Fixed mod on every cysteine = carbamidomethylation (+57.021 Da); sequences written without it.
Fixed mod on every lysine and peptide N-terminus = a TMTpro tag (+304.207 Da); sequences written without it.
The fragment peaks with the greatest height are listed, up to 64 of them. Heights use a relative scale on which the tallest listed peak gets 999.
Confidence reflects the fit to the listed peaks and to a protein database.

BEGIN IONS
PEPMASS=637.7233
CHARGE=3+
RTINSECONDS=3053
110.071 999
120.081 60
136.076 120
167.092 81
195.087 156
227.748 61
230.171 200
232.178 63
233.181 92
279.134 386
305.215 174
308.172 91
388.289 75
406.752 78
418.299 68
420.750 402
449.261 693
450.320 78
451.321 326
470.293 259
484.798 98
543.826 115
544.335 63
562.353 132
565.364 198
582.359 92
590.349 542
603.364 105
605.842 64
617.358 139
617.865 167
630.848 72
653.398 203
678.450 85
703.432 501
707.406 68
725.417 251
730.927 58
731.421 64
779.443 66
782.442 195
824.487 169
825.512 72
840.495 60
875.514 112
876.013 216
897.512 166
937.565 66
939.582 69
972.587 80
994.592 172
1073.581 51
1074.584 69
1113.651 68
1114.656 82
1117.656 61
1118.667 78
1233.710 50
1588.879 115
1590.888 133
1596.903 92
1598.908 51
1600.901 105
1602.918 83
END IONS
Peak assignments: 451.321 is y1+, 565.364 is y2+, 678.450 is y3+, 825.512 is y4+, 972.587 is y5+, 939.582 is b3+, 470.293 is b3++, 543.826 is b4++, 1233.710 is b5+, 617.358 is b5++, 730.927 is b7++, 120.081 is immonium F, 305.215 is whole tag, 617.865 is b5++ isotope
Putative peptide: KSDFFINK, secure
Modified residues: only the fixed ones; Monoisotopic mass: 1910.1447 Da; Precursor mass error: +1.8 ppm; Bond coverage: 5 of 7; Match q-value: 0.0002; Protein: Probable E3 ubiquitin-protein ligase HERC4 (HERC4, Q5GLZ8); Observed mass: 1910.148 Da; Stretches of unproven order: K1-D3

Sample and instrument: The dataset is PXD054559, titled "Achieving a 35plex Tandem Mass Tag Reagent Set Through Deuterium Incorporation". Organism of origin: Homo sapiens. Recorded for this sample: material: cells. Proteins were digested with trypsin. Fragmentation used: HCD.